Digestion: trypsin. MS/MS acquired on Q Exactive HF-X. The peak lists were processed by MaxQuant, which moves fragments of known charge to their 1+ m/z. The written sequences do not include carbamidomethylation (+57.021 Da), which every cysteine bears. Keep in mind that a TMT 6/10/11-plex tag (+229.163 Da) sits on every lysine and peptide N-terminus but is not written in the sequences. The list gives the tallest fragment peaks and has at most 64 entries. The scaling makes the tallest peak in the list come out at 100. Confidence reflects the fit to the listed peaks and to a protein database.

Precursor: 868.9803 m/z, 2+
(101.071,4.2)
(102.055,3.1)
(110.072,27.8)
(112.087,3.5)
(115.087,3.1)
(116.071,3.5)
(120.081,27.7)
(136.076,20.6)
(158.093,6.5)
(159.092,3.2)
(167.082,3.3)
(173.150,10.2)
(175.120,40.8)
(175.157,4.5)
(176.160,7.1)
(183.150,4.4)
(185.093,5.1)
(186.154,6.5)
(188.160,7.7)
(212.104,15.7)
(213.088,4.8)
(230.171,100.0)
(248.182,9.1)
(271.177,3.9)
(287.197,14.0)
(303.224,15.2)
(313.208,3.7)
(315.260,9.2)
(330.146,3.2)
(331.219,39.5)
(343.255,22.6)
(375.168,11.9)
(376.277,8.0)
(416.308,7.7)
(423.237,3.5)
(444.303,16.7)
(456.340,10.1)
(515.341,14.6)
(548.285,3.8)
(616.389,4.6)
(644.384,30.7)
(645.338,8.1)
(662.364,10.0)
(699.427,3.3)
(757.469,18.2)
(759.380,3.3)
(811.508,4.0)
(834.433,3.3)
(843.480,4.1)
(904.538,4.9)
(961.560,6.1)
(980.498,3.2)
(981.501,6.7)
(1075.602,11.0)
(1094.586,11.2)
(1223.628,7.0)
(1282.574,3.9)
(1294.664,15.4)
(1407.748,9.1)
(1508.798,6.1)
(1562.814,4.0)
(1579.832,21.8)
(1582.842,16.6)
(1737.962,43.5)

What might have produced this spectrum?
TIAEIFGNPNYLR
Match confidence: 0.99
Competing matches: none in contention

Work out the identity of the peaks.
175.120 y1 | 662.364 y5 | 980.498 y8 | 331.219 b1 | 444.303 b2 | 515.341 b3 | 644.384 b4 | 757.469 b5 | 904.538 b6 | 961.560 b7 | 1075.602 b8 | 158.093 y1-NH3 | 271.177 y2-NH3 | 548.285 y4-NH3 | 645.338 y5-NH3 | 759.380 y6-NH3 | 303.224 a1 | 416.308 a2 | 616.389 a4 | 375.168 PNY internal | 102.055 Imm-E | 112.087 Imm-R-NH3 | 120.081 Imm-F | 136.076 Imm-Y | 230.171 whole tag

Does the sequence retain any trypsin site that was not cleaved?
No, none.

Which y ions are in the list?
y1, y5 and y8.

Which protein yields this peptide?
26S proteasome non-ATPase regulatory subunit 5 (PSMD5, Q16401), residues 468 to 480.